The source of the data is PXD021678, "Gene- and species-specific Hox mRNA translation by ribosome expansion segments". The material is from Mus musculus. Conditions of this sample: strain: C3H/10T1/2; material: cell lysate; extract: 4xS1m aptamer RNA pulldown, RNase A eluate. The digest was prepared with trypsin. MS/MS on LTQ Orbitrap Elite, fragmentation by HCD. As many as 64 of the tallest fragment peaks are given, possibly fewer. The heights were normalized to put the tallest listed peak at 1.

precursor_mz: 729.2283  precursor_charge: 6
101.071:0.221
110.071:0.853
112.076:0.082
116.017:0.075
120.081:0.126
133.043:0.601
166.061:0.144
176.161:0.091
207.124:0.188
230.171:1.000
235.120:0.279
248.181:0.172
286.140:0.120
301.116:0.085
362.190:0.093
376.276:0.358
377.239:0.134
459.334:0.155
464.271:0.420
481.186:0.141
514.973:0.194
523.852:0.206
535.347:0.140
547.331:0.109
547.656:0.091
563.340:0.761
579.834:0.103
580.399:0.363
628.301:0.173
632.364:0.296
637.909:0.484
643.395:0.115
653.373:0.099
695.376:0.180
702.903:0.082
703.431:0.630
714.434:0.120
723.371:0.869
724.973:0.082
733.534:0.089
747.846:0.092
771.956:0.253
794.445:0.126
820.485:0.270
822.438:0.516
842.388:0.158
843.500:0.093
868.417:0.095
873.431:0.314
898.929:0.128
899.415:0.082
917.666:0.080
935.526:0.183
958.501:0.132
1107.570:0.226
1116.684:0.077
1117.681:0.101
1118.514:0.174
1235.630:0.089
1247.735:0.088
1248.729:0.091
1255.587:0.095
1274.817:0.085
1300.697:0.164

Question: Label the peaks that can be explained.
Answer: immonium Q 101.071 | immonium H 110.071 | immonium F 120.081 | immonium C(cam) 133.043 | internal-PH-CO 207.124 | tag ion 230.171 | internal-PH 235.120 | internal-LGD 286.140 | internal-GDQ 301.116 | y1 376.276 | b1 377.239 | y4++ 459.334 | b2 464.271 | internal-PHMD 481.186 | y9+++ 514.973 | y5++ 523.852 | a3 535.347 | y10+++ 547.331 | b3 563.340 | y6++ 580.399 | y7++ 637.909 | internal-K[+229.1629]AVD 643.395 | a4 695.376 | y8++ 703.431 | b4 723.371 | y2 733.534 | y9++ 771.956 | a5 794.445 | y10++ 820.485 | b5 822.438 | b19+++ 873.431 | b6 935.526 | b8 1107.570 | b9 1235.630 | y7 1274.817

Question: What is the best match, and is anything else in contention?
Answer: [+229.1629]-FSVC[+57.0215]VLGDQQHC[+57.0215]DEAK[+229.1629]AVDIPHMDIEALK[+229.1629]K[+229.1629]
Confidence in the match: very strong
Other candidates: none in contention

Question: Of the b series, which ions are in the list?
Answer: b1, b2, b3, b4, b5, b6, b8, b9 and b19.